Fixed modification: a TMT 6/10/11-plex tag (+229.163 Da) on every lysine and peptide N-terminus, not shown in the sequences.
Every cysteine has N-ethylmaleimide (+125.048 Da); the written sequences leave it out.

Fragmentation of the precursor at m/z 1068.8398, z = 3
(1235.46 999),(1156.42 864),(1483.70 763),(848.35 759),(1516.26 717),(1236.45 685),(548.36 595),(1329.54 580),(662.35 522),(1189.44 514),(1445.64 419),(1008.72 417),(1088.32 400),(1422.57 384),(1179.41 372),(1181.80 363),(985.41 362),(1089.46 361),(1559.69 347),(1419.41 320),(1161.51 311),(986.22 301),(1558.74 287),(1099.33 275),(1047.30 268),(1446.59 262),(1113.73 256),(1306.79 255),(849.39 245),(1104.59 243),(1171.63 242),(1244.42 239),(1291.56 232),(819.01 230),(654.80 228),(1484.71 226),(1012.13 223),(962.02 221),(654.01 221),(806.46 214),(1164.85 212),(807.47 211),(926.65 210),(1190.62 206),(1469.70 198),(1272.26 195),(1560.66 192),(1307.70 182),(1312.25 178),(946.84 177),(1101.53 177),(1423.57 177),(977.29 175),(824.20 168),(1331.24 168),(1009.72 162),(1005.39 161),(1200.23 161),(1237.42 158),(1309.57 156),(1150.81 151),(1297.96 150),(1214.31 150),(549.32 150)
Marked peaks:
m/z 1235.46: b8
m/z 848.35: y7
m/z 1236.45: b8 isotope
m/z 548.36: y4
m/z 1329.54: b19++
m/z 662.35: y5
m/z 1189.44: y9
m/z 1445.64: b10
m/z 1008.72: b14++
m/z 1088.32: b7
m/z 1179.41: b16++
m/z 985.41: y15++
m/z 1559.69: b11 isotope
m/z 1558.74: b11
m/z 1446.59: b10 isotope
m/z 849.39: y7 isotope
m/z 1190.62: y9 isotope
m/z 1272.26: b18++
m/z 824.20: y12++
m/z 549.32: y4 isotope
Hits:
1. QNWEDADFPILCQTCLGENPYIR, 90%
PTMs: only the fixed ones
Monoisotopic mass: 3203.4895 Da
Error: +2.5 ppm
Bonds covered: 8 of 22
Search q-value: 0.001
Protein match: Pre-mRNA-splicing factor RBM22 (Rbm22, Q8BHS3)
Protein positions: 13-35
Taxon: Mus musculus
Residues the ladder does not order: Q1-D7, P9-I10, C12-T14, C15-L16, G17-E18, P20-R23

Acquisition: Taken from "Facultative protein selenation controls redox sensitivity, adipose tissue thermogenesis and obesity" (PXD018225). Source organism: Mus musculus. The proteins had been digested by trypsin. MS instrument: LTQ Orbitrap Velos | fragmentation: CID. Fragments were measured at unit resolution, so match them within 0.5 m/z.